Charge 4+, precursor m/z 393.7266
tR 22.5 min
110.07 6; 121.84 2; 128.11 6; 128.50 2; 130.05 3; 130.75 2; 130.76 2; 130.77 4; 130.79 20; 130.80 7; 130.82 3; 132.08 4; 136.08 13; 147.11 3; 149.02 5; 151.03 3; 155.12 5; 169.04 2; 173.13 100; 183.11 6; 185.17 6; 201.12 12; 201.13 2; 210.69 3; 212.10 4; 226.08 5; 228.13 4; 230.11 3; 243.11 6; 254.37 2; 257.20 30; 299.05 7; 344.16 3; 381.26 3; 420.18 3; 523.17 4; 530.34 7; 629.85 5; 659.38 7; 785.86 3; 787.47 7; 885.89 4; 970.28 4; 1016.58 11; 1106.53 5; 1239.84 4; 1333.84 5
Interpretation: TVINQTQKENLRK 99%
Molecular formula: C66H118N22O22
Theoretical neutral mass: 1570.8791 Da
Protein match: Large ribosomal subunit protein uL29 (RPL35, P42766)
Protein positions: 59-71
Precursor neutral mass: 1570.877 Da
Stretches of unproven order: T1-V2, N4-Q5, T6-Q7, N10-R12
Fragment annotation: 147.11 y1+, 173.13 a2+, 183.11 b2-H2O+, 201.12 b2+, 212.10 internal-QT-H2O, 228.13 internal-IN, 230.11 internal-QT, 243.11 internal-NQ, 344.16 internal-NQT, 530.34 y4+, 629.85 y10++, 659.38 y5+, 787.47 y6+, 1016.58 y8+

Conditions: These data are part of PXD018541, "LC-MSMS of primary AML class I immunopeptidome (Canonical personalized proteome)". Organism: Homo sapiens. Sample conditions: material: leukemic blasts; clinical group: acute myeloid leukemia; extract: MHC class I peptides. Prep note: protease digestion skipped. Data acquired on Q Exactive HF.